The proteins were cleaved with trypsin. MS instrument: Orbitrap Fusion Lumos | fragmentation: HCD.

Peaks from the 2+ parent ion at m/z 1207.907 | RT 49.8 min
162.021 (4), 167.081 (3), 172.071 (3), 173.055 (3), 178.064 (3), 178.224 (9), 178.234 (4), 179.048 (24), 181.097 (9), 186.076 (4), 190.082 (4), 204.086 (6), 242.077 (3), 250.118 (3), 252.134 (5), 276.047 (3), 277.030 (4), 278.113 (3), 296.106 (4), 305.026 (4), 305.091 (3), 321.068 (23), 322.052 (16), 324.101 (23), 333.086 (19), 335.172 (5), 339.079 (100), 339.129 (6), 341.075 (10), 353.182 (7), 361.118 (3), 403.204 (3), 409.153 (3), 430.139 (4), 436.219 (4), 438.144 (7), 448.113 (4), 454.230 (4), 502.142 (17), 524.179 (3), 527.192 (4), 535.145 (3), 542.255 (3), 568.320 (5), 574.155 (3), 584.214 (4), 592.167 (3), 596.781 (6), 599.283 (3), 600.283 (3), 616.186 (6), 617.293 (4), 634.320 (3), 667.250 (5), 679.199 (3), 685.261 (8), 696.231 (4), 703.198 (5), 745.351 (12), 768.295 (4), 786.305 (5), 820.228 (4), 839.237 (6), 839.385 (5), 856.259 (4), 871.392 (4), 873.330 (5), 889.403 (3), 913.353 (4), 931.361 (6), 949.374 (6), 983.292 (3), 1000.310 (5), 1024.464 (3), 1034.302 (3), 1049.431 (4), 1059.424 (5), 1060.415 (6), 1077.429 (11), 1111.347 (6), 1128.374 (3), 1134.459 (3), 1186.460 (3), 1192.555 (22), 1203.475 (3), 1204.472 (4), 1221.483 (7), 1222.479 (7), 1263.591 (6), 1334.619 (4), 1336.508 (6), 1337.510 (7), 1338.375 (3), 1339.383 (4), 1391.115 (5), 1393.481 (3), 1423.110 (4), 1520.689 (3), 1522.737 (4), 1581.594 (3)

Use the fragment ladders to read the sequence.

The precursor is at m/z 1207.907, its charge is 2+, and its neutral mass is 2413.799 Da.

y series, C-terminal residue first, counted from water plus a proton (19.018):
y1 179.048: +160.030 = C(+57.02)
y2 339.079: +160.031 = C(+57.02)
y3 502.142: +163.063 = Y
y4 616.186: +114.044 = N
y(n) 1034.302: +418.116 = unidentified residues
y(n) 1338.375: +304.073 = unidentified residues
Going from the last y ion to the whole peptide (MH+): 1076.43 = unidentified residues

b series, read from the N-terminus, beginning at a proton (1.007):
b2 173.055: +172.048 = a mass that would fit D + G
b3 333.086: +160.031 = C(+57.02)
b4 430.139: +97.053 = P
b5 527.192: +97.053 = P
b6 584.214: +57.022 = G
b7 685.261: +101.047 = T
b8 786.305: +101.044 = T
b9 949.374: +163.069 = Y
b10 1077.429: +128.055 = Q
b11 1134.459: +57.030 = G
b12 1221.483: +87.024 = S

Between the cleavages of b 1221.483 and y 1034.302, by the precursor mass: 160.03 = C(+57.02)

So far the sequence reads <gap 172.048>C[Carbamidomethyl]PPGTTYQGSC[Carbamidomethyl]<gap 418.116>NYC[Carbamidomethyl]C[Carbamidomethyl], with masses in place of the unread parts.

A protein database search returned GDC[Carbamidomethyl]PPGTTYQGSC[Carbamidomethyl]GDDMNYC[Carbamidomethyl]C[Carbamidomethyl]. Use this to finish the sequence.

GD weighs 172.048, for the gap of 172.048.
GDDM weighs 418.116, for the gap of 418.116.
Its calculated mass is 2413.801 Da, and the precursor gives 2413.799.

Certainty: secure
What each peak is:
- 173.055: b2
- 179.048: y1
- 250.118: int NY-CO
- 252.134: int PPG
- 278.113: int NY
- 296.106: int YC[Carbamidomethyl]-CO
- 305.091: a3
- 321.068: y2-H2O
- 324.101: int YC[Carbamidomethyl]
- 333.086: b3
- 339.079: y2
- 353.182: int PPGT
- 361.118: int DMN
- 409.153: int MNY
- 430.139: b4
- 438.144: int NYC[Carbamidomethyl]
- 448.113: int C[Carbamidomethyl]GDD
- 454.230: int PPGTT
- 502.142: y3
- 524.179: int DMNY
- 527.192: b5
- 584.214: b6
- 616.186: y4
- 617.293: int PPGTTY
- 667.250: b7-H2O
- 685.261: b7
- 768.295: b8-H2O
- 786.305: b8
- 931.361: b9-H2O
- 949.374: b9
- 1034.302: y8
- 1049.431: a10
- 1059.424: b10-H2O
- 1077.429: b10
- 1134.459: b11
- 1203.475: b12-H2O
- 1204.472: b12-H2O iso1
- 1221.483: b12
- 1222.479: b12 iso1
- 1338.375: y11
- 1339.383: y11 iso1